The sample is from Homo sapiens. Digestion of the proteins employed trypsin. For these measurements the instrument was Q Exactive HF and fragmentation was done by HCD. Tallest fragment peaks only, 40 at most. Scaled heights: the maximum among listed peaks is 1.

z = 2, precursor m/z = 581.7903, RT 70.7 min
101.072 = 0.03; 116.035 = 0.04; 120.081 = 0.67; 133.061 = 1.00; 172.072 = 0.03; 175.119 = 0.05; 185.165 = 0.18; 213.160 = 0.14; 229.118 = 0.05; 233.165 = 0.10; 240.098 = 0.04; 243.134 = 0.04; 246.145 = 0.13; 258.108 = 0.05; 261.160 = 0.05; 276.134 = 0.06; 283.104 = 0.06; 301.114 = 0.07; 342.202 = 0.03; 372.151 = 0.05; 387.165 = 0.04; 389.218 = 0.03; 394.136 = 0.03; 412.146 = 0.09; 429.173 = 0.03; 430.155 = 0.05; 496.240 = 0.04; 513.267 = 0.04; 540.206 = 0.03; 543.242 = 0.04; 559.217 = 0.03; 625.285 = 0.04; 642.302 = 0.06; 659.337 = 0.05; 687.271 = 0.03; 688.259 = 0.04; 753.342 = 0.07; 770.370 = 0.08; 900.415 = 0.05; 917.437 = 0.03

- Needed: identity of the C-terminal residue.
  Asparagine (N)

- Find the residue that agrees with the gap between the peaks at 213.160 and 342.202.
  The gap comes to 129.042. The residue that fits is glutamate (E), residue mass 129.043.

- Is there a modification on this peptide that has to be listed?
  No reportable modification.

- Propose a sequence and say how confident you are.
  1) VLEGNEQFIN, probability 99%

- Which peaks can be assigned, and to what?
  133.061 (y1); 246.145 (y2); 213.160 (b2); 342.202 (b3); 513.267 (b5); 770.370 (b7); 917.437 (b8); 116.035 (y1-NH3); 229.118 (y2-NH3); 496.240 (b5-NH3); 625.285 (b6-NH3); 753.342 (b7-NH3); 900.415 (b8-NH3); 185.165 (a2); 172.072 (int GN); 233.165 (int FI-CO); 240.098 (int EQ-H2O); 243.134 (int LE); 258.108 (int EQ); 261.160 (int FI); 276.134 (int QF); 283.104 (int EGN-H2O); 301.114 (int EGN); 372.151 (int NEQ); 389.218 (int QFI); 429.173 (int GNEQ); 430.155 (int EGNE); 101.072 (imm. Q); 120.081 (imm. F)

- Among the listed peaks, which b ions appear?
  b2, b3, b5, b7 and b8.

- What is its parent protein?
  Serine protease 1 (PRSS1, P07477), residues 80 to 89 (other genes whose proteins hold it: 4).